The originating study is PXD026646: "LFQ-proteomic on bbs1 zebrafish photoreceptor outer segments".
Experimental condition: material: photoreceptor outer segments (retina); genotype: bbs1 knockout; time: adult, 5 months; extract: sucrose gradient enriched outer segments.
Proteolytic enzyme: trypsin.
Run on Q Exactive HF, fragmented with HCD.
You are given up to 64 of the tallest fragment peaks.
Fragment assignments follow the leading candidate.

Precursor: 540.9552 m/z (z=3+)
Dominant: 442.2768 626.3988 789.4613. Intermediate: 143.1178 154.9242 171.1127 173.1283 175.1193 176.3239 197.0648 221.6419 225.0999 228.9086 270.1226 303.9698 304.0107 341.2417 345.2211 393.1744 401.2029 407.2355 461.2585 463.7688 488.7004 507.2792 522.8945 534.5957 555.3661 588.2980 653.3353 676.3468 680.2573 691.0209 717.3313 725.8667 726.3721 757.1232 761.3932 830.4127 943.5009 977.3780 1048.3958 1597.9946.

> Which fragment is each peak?
y(1) +R at 175.1193 | y(4) +FEH at 588.2980 | y(5) +E at 717.3313 | y(6) +L at 830.4127 | y(7) +L at 943.5009 | y(11)^2+ at 676.3468 | y(12)^2+ +V at 725.8667 | y(13)^2+ +A at 761.3932 | b(2) +VA at 171.1127 | a(2) at 143.1178 | y(12)^2+ M+1 at 726.3721

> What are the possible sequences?
VAVDGVHLLEFEHR
Est. probability: 99%

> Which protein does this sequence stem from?
Galectin (lgals3a, A0AB13A476), residues 329 to 342.

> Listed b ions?
b2.

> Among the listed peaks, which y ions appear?
y1, y4, y5, y6, y7, y11, y12 and y13.